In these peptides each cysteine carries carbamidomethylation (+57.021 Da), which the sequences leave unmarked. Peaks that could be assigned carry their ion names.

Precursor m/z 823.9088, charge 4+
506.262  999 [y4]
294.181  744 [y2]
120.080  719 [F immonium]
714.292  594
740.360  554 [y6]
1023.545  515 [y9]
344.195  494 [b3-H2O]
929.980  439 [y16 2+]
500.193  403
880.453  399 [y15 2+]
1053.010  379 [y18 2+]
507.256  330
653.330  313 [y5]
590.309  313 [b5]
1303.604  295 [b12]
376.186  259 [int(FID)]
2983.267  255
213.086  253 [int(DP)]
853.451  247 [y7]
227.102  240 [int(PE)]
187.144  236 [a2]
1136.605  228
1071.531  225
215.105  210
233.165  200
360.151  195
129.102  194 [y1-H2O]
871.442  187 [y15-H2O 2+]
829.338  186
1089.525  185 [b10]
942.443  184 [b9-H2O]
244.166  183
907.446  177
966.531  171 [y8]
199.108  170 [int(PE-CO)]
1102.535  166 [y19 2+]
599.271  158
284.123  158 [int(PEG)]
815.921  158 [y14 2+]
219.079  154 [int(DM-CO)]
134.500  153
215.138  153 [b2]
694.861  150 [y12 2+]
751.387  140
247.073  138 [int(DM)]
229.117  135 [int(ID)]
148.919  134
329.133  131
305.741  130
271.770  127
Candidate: LTFIDPEGSEVDMVEEIDHIGIISFPDFK (0.98)
Mods: none | Calculated monoisotopic mass: 3291.5897 Da | Mass error: +5.0 ppm | Matched intensity: 70% | Bond coverage: 16 of 28 | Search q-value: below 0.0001 | Organism: Homo sapiens | Cleavage: one end was not made by the enzyme

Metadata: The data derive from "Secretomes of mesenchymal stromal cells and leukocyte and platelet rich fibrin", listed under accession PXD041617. The sample originates from Homo sapiens. Sample details: material: L-PRF conditioned medium; extract: conditioned medium, 3 kDa ultrafiltration. Enzyme: trypsin. How were the spectra acquired? On LTQ Orbitrap Elite, using HCD.